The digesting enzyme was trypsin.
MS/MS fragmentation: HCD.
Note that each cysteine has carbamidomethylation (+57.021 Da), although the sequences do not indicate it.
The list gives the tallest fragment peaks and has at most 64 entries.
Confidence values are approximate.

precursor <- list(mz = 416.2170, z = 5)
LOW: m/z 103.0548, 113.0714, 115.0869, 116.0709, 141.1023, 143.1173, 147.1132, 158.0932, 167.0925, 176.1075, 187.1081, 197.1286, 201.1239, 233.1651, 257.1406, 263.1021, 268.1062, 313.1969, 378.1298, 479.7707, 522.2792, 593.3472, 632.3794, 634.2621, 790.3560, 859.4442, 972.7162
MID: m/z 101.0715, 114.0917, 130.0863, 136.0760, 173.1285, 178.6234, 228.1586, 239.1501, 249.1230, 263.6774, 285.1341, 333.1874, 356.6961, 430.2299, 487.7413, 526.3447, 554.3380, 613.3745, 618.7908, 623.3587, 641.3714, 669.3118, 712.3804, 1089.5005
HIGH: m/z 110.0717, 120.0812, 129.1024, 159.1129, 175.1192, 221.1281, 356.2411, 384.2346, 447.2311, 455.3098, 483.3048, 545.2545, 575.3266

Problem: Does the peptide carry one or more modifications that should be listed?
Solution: No.

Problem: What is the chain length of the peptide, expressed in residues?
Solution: 19 residues in total.

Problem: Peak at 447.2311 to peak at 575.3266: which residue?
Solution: The separation is 128.0955, consistent with lysine (K) at residue mass 128.0950.

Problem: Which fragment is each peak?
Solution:
  175.1192 y1 +R
  333.1874 y3 +SA
  447.2311 y4 +N
  575.3266 y5 +K
  712.3804 y6 +H
  356.6961 y6 2+
  859.4442 y7 +F
  430.2299 y7 2+
  487.7413 y8 2+ +D
  1089.5005 y9 +D
  545.2545 y9 2+
  618.7908 y10 2+ +F
  669.3118 y11 2+ +T
  313.1969 b3 +VRG
  384.2346 b4 +A
  483.3048 b5 +V
  554.3380 b6 +A
  641.3714 b7 +S
  158.0932 y1-NH3
  239.1501 b2-NH3
  623.3587 b7-H2O
  356.2411 a4
  455.3098 a5
  526.3447 a6
  613.3745 a7
  159.1129 internal SV-CO
  173.1285 internal VT-CO
  187.1081 internal SV
  201.1239 internal VT
  221.1281 internal TF-CO
  249.1230 internal TF
  257.1406 internal FH-CO
  263.1021 internal FD
  285.1341 internal FH
  378.1298 internal FDD
  110.0717 imm H
  120.0812 imm F

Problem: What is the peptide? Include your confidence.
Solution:
* VRGAVASVTFDDFHKNSAR: very high

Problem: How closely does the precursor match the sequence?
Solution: Taking 416.2173 as the calculated m/z, the error equals -0.7 ppm.

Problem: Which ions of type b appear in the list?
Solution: b3, b4, b5, b6 and b7.

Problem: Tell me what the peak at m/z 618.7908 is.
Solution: The peak at m/z 618.7908 is y10 2+: the last 10 residues (FDDFHKNSAR), charge 2+.